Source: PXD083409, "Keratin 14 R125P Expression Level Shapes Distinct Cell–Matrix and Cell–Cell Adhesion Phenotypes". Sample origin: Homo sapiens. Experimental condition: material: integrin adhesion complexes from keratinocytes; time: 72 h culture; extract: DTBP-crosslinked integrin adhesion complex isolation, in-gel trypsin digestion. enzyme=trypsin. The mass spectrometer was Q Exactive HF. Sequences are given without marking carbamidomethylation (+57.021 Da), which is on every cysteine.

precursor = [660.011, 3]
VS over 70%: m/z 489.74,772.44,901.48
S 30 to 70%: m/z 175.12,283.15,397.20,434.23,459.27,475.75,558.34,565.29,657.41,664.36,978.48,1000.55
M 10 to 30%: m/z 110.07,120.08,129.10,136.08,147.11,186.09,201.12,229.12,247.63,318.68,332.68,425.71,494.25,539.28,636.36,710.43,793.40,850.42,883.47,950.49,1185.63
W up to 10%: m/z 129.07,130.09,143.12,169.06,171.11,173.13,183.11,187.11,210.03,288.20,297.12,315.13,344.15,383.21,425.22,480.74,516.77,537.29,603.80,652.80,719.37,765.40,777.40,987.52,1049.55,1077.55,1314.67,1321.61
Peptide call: (ac)-SRAHAVEGQVEDVVGNLR
Reliability: 80%
Alternatives: n/a
Observed mass: 1977.011 Da
Labelled peaks: imm. H 110.07, int. AV-CO 143.12, int. AV 171.11, y1 175.12, int. GQ 186.09, int. VE-CO 201.12, int. VE 229.12, b4++ 247.63, b5++ 283.15, y2 288.20, int. EGQ-H2O 297.12, int. EGQ 315.13, b6++ 332.68, int. VED 344.15, b7++ 397.20, b8++ 425.71, y4 459.27, b9-H2O++ 480.74, b9++ 489.74, b4 494.25, a5 537.29, b10++ 539.28, y5 558.34, b5 565.29, b11++ 603.80, a6 636.36, b12-NH3++ 652.80, y6 657.41, b6 664.36, a7 765.40, y7 772.44, b7 793.40, b8 850.42, y8-H2O 883.47, y8 901.48, a9 950.49, b9 978.48, y9 1000.55, b10 1077.55, y11 1185.63, y12 1314.67, b12 1321.61